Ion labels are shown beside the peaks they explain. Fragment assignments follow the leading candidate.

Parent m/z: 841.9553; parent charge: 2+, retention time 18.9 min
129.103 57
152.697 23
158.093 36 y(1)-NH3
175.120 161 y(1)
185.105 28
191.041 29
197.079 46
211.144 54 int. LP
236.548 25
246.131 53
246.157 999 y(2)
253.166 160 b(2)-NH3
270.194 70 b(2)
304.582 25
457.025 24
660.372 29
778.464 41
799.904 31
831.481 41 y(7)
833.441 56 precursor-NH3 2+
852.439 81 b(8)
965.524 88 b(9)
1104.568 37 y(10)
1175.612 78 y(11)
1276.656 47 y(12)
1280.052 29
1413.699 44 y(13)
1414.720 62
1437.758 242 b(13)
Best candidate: IRHTASGELPLFDAR (confidence 99%)
Modifications: none; Intensity explained: 81%; Cleavages seen: 8 of 14; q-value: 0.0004; From protein: Putative Nitrite oxidoreductase, cytochrome c containing membrane subunit (NITMOv2_3640, A0A0K2GHE3); Observed mass: 1681.896 Da

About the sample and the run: The sample was taken from Nitrospira moscoviensis. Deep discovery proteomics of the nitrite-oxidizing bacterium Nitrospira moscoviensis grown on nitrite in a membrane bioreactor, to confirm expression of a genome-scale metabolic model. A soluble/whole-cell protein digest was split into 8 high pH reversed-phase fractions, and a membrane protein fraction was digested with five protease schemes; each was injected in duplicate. Sample conditions: strain: M-1; genome: NZ_CP011801.1; material: cells; medium: NOB mineral salts medium with nitrite; setting: membrane bioreactor, steady state; extract: membrane protein fraction (DDM solubilised). The digesting enzyme was trypsin. The mass spectrometer was Q Exactive.